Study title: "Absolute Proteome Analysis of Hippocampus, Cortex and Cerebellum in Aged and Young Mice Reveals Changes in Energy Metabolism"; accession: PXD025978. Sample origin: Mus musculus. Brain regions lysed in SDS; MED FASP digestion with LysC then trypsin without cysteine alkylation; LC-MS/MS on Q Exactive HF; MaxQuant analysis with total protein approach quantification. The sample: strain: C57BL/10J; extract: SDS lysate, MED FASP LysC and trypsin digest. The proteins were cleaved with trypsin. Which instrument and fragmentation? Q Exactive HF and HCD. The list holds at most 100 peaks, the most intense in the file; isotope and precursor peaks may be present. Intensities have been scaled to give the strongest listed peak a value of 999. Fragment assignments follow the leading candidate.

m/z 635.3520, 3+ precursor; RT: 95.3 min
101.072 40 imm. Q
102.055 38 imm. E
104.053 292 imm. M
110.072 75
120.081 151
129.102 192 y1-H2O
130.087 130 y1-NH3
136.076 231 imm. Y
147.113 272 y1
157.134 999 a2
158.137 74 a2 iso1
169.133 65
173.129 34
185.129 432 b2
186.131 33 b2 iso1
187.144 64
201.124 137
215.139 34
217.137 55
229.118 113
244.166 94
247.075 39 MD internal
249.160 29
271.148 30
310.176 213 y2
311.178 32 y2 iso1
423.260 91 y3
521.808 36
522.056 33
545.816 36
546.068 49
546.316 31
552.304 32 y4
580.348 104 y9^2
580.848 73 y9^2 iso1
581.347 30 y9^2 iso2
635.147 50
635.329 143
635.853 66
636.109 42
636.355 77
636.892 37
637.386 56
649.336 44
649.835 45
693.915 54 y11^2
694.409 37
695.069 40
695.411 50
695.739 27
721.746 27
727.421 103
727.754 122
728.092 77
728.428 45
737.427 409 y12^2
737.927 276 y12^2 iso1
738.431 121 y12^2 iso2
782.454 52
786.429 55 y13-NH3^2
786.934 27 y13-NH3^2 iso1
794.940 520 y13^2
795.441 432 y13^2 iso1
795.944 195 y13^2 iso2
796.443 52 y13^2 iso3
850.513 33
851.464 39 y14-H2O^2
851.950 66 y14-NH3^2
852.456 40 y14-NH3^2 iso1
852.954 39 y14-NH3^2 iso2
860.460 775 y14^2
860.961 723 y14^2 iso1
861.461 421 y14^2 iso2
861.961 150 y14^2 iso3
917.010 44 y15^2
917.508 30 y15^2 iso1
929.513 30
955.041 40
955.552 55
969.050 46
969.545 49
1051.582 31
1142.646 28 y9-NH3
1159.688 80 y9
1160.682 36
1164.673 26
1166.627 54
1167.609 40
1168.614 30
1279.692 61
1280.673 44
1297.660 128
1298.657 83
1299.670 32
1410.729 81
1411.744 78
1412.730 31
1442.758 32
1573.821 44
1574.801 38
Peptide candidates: {"ALMDSNLPRLQLELYK": 0.99}
Modified residues: none; Formula: C85H142N22O25S; Monoisotopic mass: 1903.0237 Da; Precursor mass error: +5.5 ppm; Bonds covered: 10 of 15; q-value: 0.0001; Protein match: Huntingtin (Htt, P42859); Location: 136-151; Neutral mass: 1903.034 Da; Order taken from the database: N6-L7, P8-L12